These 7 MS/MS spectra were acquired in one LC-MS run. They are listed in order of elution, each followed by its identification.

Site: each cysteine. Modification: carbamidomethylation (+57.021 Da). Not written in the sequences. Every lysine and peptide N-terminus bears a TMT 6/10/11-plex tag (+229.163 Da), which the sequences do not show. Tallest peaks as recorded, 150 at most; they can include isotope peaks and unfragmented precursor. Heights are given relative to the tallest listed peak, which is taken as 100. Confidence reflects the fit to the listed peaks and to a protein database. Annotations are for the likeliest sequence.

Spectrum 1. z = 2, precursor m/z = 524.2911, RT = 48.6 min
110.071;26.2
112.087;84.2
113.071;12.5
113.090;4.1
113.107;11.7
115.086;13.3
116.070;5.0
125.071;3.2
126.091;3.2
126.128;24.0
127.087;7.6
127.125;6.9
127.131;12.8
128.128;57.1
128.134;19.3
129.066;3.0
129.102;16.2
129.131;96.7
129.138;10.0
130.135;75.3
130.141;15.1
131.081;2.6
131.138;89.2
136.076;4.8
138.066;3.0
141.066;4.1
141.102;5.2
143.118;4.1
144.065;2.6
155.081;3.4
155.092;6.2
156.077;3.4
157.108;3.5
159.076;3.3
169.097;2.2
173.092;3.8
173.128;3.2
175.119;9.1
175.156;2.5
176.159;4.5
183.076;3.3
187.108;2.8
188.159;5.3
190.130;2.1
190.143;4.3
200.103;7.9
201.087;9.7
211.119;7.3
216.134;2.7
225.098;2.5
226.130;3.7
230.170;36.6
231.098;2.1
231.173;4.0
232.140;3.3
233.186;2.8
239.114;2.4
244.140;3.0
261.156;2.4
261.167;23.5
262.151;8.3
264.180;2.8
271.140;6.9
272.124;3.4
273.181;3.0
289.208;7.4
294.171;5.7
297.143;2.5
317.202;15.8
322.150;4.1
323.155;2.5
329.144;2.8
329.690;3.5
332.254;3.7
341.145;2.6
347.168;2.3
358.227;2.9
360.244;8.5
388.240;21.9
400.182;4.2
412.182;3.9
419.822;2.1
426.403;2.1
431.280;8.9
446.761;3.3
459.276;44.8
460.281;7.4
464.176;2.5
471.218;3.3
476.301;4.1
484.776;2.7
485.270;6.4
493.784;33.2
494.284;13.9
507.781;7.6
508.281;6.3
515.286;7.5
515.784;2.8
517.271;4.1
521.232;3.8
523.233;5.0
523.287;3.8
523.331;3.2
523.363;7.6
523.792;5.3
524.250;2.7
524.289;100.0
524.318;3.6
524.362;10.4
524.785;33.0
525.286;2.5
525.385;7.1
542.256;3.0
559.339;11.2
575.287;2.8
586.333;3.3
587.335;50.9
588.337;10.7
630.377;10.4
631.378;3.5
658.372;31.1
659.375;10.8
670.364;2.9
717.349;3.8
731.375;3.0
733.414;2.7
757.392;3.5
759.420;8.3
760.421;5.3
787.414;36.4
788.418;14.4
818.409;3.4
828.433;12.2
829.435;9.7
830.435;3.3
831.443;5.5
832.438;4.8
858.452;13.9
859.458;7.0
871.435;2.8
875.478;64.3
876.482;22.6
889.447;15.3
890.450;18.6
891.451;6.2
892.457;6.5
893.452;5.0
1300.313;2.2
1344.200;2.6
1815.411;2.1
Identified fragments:
mz,ion
524.289,p(2+)
129.131,reporter
131.138,reporter
112.087,Imm-R-17
130.135,reporter
128.128,reporter
230.170,whole tag
524.785,p(2+) 13C
126.128,reporter
388.240,y3
128.134,reporter
130.141,reporter
127.131,reporter
129.138,reporter
175.119,y1
515.286,p-18(2+)
127.125,reporter
517.271,y4
113.090,Imm-R-17 13C
231.173,whole tag 13C
717.349,b5
157.108,y1-18
515.784,p-18(2+) 13C
525.286,p(2+) 13C2
Putative peptide: TEAEGRR (confidence 0.90)
Chemical formula: C39[13C]4H75N14[15N]O15; Calculated mass: 1046.5672 Da; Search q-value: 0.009; Protein match: ANL15 (Synpcc7942_B2640, Q8KUV9)

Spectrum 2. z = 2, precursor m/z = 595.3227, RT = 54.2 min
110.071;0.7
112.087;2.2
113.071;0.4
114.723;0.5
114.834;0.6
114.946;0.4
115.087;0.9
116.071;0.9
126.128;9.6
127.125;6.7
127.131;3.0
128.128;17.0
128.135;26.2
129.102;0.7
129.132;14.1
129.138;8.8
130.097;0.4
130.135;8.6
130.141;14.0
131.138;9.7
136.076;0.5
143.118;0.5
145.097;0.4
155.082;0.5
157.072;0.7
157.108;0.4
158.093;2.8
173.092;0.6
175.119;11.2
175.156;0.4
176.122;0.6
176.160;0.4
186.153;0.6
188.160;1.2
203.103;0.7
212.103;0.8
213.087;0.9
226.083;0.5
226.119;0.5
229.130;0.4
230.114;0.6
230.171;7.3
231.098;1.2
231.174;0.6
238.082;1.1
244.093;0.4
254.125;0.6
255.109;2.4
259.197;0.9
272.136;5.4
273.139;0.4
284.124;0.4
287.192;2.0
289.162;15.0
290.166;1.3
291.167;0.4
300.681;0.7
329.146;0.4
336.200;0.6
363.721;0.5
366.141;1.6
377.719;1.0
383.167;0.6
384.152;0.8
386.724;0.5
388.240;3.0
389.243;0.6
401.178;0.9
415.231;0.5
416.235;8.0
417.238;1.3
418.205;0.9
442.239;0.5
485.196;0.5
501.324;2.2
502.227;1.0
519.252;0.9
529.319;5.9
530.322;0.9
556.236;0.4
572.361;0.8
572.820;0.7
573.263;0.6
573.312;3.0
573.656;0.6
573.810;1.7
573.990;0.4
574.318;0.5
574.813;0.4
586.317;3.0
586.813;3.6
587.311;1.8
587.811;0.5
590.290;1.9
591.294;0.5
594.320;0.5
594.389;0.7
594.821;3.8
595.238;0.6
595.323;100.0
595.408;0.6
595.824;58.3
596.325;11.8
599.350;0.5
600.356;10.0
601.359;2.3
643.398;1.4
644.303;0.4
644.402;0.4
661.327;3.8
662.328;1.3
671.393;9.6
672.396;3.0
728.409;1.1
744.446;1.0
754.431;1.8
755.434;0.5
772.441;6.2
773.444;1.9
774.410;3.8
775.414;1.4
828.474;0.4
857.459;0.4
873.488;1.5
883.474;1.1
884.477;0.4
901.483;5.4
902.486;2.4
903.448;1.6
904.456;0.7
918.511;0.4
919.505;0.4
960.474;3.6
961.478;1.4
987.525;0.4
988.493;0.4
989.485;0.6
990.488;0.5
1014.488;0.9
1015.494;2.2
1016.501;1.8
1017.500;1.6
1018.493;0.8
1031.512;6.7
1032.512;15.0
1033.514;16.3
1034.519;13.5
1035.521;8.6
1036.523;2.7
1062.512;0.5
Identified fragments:
mz,ion
595.323,p(2+)
595.824,p(2+) 13C
128.135,reporter
128.128,reporter
289.162,y2
129.132,reporter
130.141,reporter
596.325,p(2+) 13C2
175.119,y1
600.356,b4
131.138,reporter
671.393,b5
126.128,reporter
129.138,reporter
130.135,reporter
416.235,b2
230.171,whole tag
127.125,reporter
772.441,b6
529.319,b3
272.136,y2-17
901.483,b7
774.410,y7
661.327,y6
586.813,p-17(2+)
388.240,a2
586.317,p-18(2+)
127.131,reporter
672.396,b5 13C
158.093,y1-17
902.486,b7 13C
601.359,b4 13C
112.087,Imm-R-17
501.324,a3
287.192,b1
590.290,y5
773.444,b6 13C
754.431,b6-18
587.311,p-17(2+) 13C
903.448,y8
873.488,a7
775.414,y7 13C
643.398,a5
290.166,y2 13C
417.238,b2 13C
662.328,y6 13C
231.098,internal TE
883.474,b7-18
744.446,a6
502.227,y4-17
213.087,internal TE-18
519.252,y4
530.322,b3 13C
401.178,y3-17
418.205,y3
259.197,a1
572.361,a4
203.103,internal TE-28
904.456,y8 13C
573.263,y5-17
176.122,y1 13C
173.092,internal AT
389.243,a2 13C
231.174,whole tag 13C
755.434,b6-18 13C
226.083,internal EN-18
587.811,p-17(2+) 13C2
155.082,internal AT-18
591.294,y5 13C
644.303,y6-17
291.167,y2 13C2
157.108,y1-18
273.139,y2-17 13C
244.093,internal EN
644.402,a5 13C
884.477,b7-18 13C
145.097,internal AT-28
Putative peptide: GEIAATENR (confidence 0.99)
Chemical formula: C46[13C]4H85N14[15N]O18; Calculated mass: 1188.6302 Da; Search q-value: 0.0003

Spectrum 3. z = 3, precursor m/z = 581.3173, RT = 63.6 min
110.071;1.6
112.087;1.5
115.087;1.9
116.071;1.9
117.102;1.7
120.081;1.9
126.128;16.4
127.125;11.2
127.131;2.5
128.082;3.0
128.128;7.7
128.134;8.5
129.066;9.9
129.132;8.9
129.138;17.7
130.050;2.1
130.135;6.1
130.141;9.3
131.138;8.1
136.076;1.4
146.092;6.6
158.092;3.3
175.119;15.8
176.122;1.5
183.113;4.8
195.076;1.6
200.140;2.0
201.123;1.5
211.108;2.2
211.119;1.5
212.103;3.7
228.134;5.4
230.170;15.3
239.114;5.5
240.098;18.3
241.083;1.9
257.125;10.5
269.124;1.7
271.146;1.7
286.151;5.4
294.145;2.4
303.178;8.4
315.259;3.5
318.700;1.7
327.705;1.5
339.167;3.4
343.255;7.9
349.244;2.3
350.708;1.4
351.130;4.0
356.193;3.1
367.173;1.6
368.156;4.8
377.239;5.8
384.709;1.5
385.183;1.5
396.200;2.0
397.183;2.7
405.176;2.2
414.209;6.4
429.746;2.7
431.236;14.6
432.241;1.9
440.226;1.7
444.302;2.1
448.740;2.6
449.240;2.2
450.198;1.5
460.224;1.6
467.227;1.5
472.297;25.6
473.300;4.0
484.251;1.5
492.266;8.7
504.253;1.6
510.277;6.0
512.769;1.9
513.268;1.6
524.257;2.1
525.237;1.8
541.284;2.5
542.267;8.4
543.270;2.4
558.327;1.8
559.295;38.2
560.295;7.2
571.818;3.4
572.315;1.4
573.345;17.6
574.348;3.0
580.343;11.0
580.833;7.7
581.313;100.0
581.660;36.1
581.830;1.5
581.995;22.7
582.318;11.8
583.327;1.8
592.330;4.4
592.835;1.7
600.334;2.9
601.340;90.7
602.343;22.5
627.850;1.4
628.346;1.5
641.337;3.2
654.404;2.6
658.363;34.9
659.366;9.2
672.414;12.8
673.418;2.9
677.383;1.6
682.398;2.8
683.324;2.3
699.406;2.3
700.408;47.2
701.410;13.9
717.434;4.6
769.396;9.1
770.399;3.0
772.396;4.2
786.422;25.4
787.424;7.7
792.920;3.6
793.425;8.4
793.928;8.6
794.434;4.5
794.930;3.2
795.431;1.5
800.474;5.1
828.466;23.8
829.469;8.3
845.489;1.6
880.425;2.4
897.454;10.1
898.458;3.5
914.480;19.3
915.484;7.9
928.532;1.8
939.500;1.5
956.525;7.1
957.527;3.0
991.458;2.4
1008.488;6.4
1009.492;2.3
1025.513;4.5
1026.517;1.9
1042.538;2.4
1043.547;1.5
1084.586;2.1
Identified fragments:
mz,ion
581.313,p(3+)
601.340,b3
700.408,b4
559.295,y4
658.363,y5
472.297,b2
786.422,y6
828.466,b5
602.343,b3 13C
914.480,y7
129.138,reporter
573.345,a3
126.128,reporter
175.119,y1
230.170,whole tag
431.236,y3
701.410,b4 13C
672.414,a4
127.125,reporter
257.125,internal QQ
897.454,y7-17
130.141,reporter
659.366,y5 13C
769.396,y6-17
129.132,reporter
128.134,reporter
542.267,y4-17
303.178,y2
829.469,b5 13C
131.138,reporter
915.484,y7 13C
343.255,b1
128.128,reporter
787.424,y6 13C
560.295,y4 13C
956.525,b6
414.209,y3-17
130.135,reporter
228.134,internal VQ
286.151,y2-17
800.474,a5
1025.513,y8-17
473.300,b2 13C
315.259,a1
898.458,y7-17 13C
158.092,y1-17
641.337,y5-17
356.193,internal VQQ
957.527,b6 13C
770.399,y6-17 13C
574.348,a3 13C
673.418,a4 13C
682.398,b4-18
127.131,reporter
541.284,y4-18
1042.538,y8
543.270,y4-17 13C
1084.586,b7
444.302,a2
200.140,internal VQ-28
1026.517,y8-17 13C
432.241,y3 13C
928.532,a6
112.087,Imm-R-17
176.122,y1 13C
484.251,internal VQQQ
385.183,internal QQQ
1043.547,y8 13C
939.500,b6-17
Putative peptide: LEEVQQQVQQQR (confidence 0.99)
Chemical formula: C70[13C]4H125N22[15N]O25; Calculated mass: 1740.9322 Da; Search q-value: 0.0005

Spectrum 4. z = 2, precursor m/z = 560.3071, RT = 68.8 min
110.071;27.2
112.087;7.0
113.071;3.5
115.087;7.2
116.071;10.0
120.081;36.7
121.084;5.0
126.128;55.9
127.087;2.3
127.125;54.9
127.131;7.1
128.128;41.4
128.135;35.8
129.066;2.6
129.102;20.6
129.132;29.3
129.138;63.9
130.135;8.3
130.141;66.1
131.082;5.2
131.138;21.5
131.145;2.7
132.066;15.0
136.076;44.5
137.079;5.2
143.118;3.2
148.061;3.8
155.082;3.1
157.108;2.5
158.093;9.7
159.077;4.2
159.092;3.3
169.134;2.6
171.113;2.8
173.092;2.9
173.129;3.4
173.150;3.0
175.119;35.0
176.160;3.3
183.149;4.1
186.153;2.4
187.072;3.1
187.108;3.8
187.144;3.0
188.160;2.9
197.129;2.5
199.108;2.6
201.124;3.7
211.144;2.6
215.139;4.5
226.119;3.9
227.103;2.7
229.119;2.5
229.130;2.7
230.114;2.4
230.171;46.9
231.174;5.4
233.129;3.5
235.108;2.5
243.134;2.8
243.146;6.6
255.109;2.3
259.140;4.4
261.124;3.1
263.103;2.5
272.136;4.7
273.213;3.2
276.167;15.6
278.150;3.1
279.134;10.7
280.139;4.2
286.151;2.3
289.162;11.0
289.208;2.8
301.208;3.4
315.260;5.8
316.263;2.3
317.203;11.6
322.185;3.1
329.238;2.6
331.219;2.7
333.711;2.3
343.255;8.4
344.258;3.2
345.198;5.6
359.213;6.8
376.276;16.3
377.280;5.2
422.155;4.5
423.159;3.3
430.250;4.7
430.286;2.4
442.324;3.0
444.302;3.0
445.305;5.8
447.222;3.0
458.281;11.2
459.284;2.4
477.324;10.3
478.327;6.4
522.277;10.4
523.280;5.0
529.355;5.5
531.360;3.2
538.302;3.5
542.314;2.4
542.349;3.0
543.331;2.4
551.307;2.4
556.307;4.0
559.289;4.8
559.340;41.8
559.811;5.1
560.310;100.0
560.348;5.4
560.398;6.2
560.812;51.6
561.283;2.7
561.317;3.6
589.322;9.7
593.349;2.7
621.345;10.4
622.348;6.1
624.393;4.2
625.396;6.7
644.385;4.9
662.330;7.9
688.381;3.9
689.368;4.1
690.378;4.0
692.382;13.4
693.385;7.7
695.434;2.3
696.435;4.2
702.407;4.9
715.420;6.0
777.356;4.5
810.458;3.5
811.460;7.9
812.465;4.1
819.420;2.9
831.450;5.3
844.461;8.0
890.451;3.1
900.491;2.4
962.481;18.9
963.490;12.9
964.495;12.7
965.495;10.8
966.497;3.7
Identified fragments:
mz,ion
560.310,p(2+)
130.141,reporter
129.138,reporter
126.128,reporter
127.125,reporter
560.812,p(2+) 13C
230.171,whole tag
128.128,reporter
128.135,reporter
175.119,y1
129.132,reporter
131.138,reporter
458.281,b2
289.162,y2
158.093,y1-17
589.322,b3
343.255,b1
130.135,reporter
662.330,y5
127.131,reporter
112.087,Imm-R-17
315.260,a1
231.174,whole tag 13C
831.450,b5
702.407,b4
272.136,y2-17
777.356,y6
561.317,p(2+) 13C2
344.258,b1 13C
131.145,reporter
157.108,y1-18
430.286,a2
459.284,b2 13C
316.263,a1 13C
Putative peptide: IDMIENR (confidence 0.99)
Chemical formula: C44[13C]4H83N12[15N]O15S; Calculated mass: 1118.5957 Da; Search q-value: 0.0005; Protein match: Argininosuccinate synthase (argG, Q31SC8)

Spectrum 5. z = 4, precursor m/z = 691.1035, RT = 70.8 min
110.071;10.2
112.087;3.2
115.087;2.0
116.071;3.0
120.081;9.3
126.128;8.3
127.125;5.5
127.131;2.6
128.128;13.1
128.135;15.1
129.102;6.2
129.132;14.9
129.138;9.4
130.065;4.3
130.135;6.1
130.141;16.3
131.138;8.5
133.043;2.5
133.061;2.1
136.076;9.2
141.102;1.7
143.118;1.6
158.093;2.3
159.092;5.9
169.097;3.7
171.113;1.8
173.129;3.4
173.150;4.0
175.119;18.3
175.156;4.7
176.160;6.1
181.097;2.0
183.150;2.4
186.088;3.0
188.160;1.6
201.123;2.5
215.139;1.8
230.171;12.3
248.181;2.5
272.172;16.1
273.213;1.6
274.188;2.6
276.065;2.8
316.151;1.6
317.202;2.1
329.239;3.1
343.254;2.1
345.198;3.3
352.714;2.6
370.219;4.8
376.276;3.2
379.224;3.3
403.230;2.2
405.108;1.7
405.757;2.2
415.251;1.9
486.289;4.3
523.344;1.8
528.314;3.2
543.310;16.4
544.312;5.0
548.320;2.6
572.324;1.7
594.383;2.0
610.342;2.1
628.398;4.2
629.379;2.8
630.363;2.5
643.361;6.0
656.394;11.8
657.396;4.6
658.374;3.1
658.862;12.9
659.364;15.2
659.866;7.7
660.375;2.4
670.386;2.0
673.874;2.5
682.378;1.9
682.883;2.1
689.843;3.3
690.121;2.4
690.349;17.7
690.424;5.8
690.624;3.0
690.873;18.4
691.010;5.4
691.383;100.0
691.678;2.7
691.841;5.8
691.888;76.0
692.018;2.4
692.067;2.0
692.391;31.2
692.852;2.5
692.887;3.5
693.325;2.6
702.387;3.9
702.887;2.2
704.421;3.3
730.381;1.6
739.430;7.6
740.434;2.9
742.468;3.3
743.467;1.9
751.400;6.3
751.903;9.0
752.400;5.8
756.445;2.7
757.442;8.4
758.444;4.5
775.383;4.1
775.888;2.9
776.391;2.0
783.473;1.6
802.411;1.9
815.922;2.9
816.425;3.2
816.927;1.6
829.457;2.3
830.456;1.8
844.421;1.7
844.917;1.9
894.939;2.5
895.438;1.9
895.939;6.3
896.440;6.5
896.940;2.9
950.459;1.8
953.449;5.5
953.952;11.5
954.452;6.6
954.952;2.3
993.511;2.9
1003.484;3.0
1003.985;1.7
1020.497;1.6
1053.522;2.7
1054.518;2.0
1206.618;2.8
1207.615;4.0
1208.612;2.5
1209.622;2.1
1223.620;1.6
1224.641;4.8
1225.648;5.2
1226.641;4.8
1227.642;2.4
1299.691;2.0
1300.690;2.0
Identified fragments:
mz,ion
175.119,y1
543.310,b5
130.141,reporter
659.364,y11(2+) 13C
128.135,reporter
129.132,reporter
128.128,reporter
658.862,y11(2+)
230.171,whole tag
656.394,b6
953.952,y16(2+) 13C
129.138,reporter
136.076,Imm-Y
751.903,y13(2+) 13C
131.138,reporter
757.442,b7
126.128,reporter
659.866,y11(2+) 13C2
739.430,b7-18
954.452,y16(2+) 13C2
896.440,y15(2+) 13C
751.400,y13(2+)
895.939,y15(2+)
130.135,reporter
752.400,y13(2+) 13C2
127.125,reporter
953.449,y16(2+)
544.312,b5 13C
657.396,b6 13C
758.444,b7 13C
486.289,b4
628.398,a6
704.421,y5
816.425,y14(2+) 13C
112.087,Imm-R-17
186.088,internal GGA
740.434,b7-18 13C
815.922,y14(2+)
896.940,y15(2+) 13C2
352.714,y5(2+)
127.131,reporter
548.320,y4
133.043,Imm-C(cam)
660.375,y11(2+) 13C3
158.093,y1-17
954.952,y16(2+) 13C3
610.342,y10(2+)
1299.691,y11-17
1300.690,y11-17 13C
415.251,b3
405.108,internal DCE
316.151,internal TVD
816.927,y14(2+) 13C2
273.213,a1
Putative peptide: AGGAGLTVDCEGQPAMVVDRPYLR (confidence 0.99)
Chemical formula: C115[13C]4H194N33[15N]O37S2; Calculated mass: 2760.3890 Da; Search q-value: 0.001; Protein match: Glycine cleavage T-protein-like (Synpcc7942_0954, Q31PN5)

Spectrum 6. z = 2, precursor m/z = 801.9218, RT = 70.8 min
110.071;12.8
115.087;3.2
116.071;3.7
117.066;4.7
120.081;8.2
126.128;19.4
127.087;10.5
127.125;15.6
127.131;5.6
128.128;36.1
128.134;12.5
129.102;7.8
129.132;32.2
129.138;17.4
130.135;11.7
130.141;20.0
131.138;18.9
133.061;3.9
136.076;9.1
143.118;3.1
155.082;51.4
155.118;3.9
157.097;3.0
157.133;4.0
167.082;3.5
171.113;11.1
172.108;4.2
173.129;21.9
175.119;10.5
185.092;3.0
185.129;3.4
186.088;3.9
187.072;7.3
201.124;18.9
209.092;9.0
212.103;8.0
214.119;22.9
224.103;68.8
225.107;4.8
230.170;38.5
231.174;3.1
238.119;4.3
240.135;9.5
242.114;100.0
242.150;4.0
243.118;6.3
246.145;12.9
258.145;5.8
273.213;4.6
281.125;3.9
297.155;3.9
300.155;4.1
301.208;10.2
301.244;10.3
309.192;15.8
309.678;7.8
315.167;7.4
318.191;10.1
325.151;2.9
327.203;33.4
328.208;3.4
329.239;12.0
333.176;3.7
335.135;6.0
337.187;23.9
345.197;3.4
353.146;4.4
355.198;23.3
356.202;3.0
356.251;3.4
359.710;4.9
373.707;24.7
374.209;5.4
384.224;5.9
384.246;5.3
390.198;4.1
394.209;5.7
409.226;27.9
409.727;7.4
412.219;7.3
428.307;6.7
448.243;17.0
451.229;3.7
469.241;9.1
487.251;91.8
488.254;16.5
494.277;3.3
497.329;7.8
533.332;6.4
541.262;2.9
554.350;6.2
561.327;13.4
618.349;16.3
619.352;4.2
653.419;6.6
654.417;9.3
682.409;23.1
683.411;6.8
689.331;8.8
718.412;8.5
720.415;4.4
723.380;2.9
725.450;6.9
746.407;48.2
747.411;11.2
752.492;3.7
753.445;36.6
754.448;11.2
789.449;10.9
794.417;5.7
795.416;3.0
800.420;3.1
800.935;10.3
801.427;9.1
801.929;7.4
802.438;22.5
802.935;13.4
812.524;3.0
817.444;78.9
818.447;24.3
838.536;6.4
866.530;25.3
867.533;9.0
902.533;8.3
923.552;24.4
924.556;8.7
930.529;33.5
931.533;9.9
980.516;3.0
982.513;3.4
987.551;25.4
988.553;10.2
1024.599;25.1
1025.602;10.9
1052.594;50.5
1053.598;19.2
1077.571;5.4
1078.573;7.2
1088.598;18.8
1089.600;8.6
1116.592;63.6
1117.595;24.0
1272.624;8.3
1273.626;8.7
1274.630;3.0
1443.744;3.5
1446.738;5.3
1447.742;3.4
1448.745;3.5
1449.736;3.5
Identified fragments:
mz,ion
242.114,internal PGS
487.251,y6
817.444,b6
224.103,internal PGS-18
1116.592,b9
1052.594,b9-64
746.407,b5
230.170,whole tag
753.445,b6-64
128.128,reporter
930.529,b7
129.132,reporter
987.551,b8
866.530,b7-64
923.552,b8-64
818.447,b6 13C
1117.595,b9 13C
355.198,internal PGSL
682.409,b5-64
130.141,reporter
126.128,reporter
1053.598,b9-64 13C
131.138,reporter
1088.598,a9
129.138,reporter
448.243,b2
488.254,y6 13C
618.349,b4
127.125,reporter
561.327,b3
246.145,y3
128.134,reporter
130.135,reporter
754.448,b6-64 13C
747.411,b5 13C
789.449,a6
301.208,b1
988.553,b8 13C
931.533,b7 13C
240.135,internal GSL-18
469.241,y6-18
867.533,b7-64 13C
924.556,b8-64 13C
1089.600,a9 13C
718.412,a5
902.533,a7
497.329,b3-64
315.167,y4-18
801.929,p(2+)
412.219,internal PGSLG
683.411,b5-64 13C
533.332,a3
243.118,internal PGS 13C
554.350,b4-64
258.145,internal GSL
127.131,reporter
384.246,b2-64
225.107,internal PGS-18 13C
273.213,a1
619.352,b4 13C
390.198,y5
300.155,internal IGE
242.150,internal AIG
133.061,y2
333.176,y4
231.174,whole tag 13C
356.202,internal PGSL 13C
Putative peptide: AM(+15.99)LGQAIGEPGSLGG (confidence 0.99)
Chemical formula: C65[13C]4H116N17[15N]O23S; Calculated mass: 1601.8286 Da; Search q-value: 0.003; Protein match: DUF751 family protein (Synpcc7942_0356, Q31RD1)

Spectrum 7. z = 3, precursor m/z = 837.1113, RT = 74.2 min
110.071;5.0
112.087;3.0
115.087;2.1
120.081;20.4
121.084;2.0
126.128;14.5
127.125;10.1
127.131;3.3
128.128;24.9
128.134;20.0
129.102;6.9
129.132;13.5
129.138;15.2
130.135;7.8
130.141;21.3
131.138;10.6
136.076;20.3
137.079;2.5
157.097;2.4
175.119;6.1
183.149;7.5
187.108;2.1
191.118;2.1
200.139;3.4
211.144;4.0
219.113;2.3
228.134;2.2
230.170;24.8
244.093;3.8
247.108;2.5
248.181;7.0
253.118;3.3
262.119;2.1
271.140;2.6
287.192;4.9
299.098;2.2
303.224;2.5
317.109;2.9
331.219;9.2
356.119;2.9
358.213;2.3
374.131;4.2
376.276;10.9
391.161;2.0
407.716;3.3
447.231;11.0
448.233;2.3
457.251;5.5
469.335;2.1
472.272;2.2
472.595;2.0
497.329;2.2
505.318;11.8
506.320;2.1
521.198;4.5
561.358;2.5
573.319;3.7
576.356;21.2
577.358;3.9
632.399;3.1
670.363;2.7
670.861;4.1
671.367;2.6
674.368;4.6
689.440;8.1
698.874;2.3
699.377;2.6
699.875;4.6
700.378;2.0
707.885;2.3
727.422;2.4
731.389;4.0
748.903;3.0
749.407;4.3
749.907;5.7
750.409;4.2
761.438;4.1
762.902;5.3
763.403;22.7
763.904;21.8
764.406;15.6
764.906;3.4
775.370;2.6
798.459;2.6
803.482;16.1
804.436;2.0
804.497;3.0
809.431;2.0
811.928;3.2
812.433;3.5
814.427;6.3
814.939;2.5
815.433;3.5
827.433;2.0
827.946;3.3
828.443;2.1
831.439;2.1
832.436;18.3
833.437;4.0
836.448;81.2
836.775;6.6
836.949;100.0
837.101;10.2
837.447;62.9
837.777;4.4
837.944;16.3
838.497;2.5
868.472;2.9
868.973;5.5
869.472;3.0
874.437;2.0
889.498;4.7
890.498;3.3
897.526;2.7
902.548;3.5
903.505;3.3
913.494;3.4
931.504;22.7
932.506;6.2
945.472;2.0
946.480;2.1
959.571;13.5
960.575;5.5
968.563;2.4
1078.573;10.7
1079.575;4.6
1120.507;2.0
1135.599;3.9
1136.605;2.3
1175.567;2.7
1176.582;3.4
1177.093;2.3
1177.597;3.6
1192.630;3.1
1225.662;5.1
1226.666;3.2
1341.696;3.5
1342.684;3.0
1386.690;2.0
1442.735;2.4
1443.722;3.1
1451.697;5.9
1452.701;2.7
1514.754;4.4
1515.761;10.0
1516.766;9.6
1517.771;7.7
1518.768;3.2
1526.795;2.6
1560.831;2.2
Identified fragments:
mz,ion
128.128,reporter
230.170,whole tag
931.504,b7
130.141,reporter
576.356,y3
120.081,Imm-F
128.134,reporter
832.436,b6
803.482,y5
129.138,reporter
126.128,reporter
959.571,y7
129.132,reporter
505.318,y2
376.276,y1
1078.573,b8
131.138,reporter
127.125,reporter
689.440,y4
130.135,reporter
814.427,b6-18
932.506,b7 13C
1451.697,b13
960.575,y7 13C
1079.575,b8 13C
674.368,b4
731.389,b5
833.437,b6 13C
577.358,y3 13C
1135.599,b9
573.319,b3
815.433,b6-18 13C
902.548,y6
913.494,b7-18
127.131,reporter
903.505,a7
804.497,y5 13C
317.109,internal GGSD
1452.701,b13 13C
271.140,internal GVN
1136.605,b9 13C
472.272,b2
1560.831,y14-18
831.439,p-17(3+)
262.119,internal FGG
506.320,y2 13C
121.084,Imm-F 13C
804.436,a6
Putative peptide: NQTTGTVFGGGSDVGVNLAEK (confidence 0.99)
Chemical formula: C102[13C]8H179N27[15N]2O37; Calculated mass: 2508.3226 Da; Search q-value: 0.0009; Protein match: Phosphate-binding protein (Synpcc7942_2444, Q31KE5)

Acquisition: The sample analysed here came from Synechococcus elongatus PCC 7942 = FACHB-805. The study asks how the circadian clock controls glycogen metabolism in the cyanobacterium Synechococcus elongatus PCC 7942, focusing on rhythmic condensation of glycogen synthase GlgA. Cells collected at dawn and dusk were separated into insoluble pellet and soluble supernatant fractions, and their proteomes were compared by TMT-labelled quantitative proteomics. Digested with trypsin. Acquisition: HCD on Orbitrap Fusion Lumos.